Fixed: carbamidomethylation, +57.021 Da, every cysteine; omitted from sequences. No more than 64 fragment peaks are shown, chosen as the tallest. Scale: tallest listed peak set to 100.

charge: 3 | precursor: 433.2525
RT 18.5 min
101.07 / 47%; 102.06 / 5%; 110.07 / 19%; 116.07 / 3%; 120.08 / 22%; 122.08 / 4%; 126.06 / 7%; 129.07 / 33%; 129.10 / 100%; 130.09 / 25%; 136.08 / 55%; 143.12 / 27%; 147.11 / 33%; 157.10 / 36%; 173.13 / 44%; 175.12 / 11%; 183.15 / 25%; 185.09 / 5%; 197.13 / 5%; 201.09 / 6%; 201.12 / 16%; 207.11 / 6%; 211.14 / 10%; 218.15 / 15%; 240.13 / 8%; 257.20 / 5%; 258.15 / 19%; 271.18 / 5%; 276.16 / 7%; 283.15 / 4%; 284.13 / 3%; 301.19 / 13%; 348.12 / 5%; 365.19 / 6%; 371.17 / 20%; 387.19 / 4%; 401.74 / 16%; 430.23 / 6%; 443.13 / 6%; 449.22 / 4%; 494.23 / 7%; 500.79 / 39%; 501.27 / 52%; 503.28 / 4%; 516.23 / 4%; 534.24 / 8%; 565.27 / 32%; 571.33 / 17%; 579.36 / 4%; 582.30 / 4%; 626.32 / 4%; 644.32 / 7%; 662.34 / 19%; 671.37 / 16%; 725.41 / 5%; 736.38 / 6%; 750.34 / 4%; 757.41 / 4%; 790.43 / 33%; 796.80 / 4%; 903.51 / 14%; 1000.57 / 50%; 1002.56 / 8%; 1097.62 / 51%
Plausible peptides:
1) ISPPIKKEEEK | high, 99%
Modifications: none
Formula: C58H100N14O19
Bonds covered: 8 of 10
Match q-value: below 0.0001
Protein match: Putative peptidase (ygeY, A0A0B7GUD4)
Protein positions: 363-373
Order not shown by the fragments: I1-S2
Fragment assignments:
imm(E): 102.06
y1-H2O: 129.10
y1-NH3: 130.09
y1: 147.11
a2: 173.13
b2: 201.12
y2-H2O: 258.15
y2: 276.16
y3-H2O: 387.19
y8 2+: 500.79
b9-NH3 2+: 503.28
y4-H2O: 516.23
y4: 534.24
y5-H2O: 644.32
y5: 662.34
y6: 790.43
y7: 903.51
y8: 1000.57
y9: 1097.62

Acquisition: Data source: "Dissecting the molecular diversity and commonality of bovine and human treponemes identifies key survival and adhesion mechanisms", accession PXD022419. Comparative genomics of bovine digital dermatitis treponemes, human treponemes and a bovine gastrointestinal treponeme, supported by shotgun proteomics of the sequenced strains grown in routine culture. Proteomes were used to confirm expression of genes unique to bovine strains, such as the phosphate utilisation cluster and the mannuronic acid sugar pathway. Sample details: material: cell pellet. Enzyme used for proteolysis: trypsin. The mass spectrometer was Q Exactive.